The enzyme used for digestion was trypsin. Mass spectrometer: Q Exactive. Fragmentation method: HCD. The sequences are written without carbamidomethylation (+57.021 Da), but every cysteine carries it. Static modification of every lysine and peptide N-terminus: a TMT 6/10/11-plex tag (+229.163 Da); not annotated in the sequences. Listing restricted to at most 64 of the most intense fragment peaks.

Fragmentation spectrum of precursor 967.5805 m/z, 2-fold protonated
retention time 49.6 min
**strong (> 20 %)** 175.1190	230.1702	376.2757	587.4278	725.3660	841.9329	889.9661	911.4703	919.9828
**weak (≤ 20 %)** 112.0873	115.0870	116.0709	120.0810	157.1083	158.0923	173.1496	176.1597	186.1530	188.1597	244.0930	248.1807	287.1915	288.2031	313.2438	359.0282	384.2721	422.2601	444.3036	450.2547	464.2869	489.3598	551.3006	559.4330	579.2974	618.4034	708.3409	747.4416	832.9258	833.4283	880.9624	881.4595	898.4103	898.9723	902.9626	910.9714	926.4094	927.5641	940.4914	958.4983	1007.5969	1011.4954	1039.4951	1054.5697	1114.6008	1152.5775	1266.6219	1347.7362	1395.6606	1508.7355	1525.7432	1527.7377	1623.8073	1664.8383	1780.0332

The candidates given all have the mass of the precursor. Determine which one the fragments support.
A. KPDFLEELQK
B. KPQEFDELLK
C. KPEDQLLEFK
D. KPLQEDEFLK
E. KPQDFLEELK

Option E: KPQDFLEELK. The matched b and y ions number 3 for A, 4 for B, 3 for C, 4 for D and 8 for E.

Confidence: 99%
Peak identities: imm F 120.08 | intact tag 230.17 | y1 376.28 | y2 489.36 | a1 559.43 | b1 587.43 | y3 618.40 | y4 747.44 | b4 927.56 | y6 1007.60 | y9 1347.74